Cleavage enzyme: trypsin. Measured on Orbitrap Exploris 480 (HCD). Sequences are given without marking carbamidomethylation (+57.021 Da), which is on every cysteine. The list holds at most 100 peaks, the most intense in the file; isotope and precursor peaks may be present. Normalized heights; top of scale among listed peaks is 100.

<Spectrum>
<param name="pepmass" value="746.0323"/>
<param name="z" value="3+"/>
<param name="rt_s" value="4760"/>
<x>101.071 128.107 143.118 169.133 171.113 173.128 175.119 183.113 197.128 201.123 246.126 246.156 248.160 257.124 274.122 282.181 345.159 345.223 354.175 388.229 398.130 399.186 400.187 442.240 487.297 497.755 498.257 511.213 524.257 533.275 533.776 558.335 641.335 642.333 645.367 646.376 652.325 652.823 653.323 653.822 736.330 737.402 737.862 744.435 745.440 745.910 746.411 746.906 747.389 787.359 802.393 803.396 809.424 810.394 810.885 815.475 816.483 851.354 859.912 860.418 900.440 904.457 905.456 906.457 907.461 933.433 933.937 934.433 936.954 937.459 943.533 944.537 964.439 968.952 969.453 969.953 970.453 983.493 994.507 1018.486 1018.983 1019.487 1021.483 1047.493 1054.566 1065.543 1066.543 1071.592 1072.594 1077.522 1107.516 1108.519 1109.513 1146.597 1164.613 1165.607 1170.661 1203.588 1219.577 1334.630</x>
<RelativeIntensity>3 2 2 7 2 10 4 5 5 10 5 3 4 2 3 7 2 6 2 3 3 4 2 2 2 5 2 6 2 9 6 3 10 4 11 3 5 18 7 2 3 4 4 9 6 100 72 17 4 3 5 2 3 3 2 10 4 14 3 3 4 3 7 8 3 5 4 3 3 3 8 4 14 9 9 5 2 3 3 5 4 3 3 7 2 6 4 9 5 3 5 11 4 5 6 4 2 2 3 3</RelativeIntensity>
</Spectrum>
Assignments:
173.128	a2
183.113	b2-18
201.123	b2
248.160	y2
282.181	b3-18
802.393	y7
803.396	y7 iso1
859.912	y16^2+
860.418	y16^2+ iso1
933.433	y17^2+
933.937	y17^2+ iso1
934.433	y17^2+ iso2
936.954	y18-64^2+
937.459	y18-64^2+ iso1
968.952	y18^2+
969.453	y18^2+ iso1
969.953	y18^2+ iso2
970.453	y18^2+ iso3
1018.486	y19^2+
1018.983	y19^2+ iso1
1019.487	y19^2+ iso2
1203.588	y11
1334.630	y12
Candidate sequences:
  VTVAM(ox)VDAVMSGKEPEVNDTK: probable
Modified residues: oxidation on M5 | Elemental formula: C93H158N24O35S2 | Mass error: -0.5 ppm | Matched intensity: 17% | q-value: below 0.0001 | Measured neutral mass: 2235.075 Da | Residues whose order the peaks leave open: V1-T2, V6-V9, S11-E14, P15-D19, T20-K21
Probable second peptide in the scan: EGDNLLDM(ox)DEVAR/2 at m/z 746.83, with y1 175.119, y2 246.156, y3 345.223, y6 736.330, y7 851.354, y8 964.439, y9 1077.522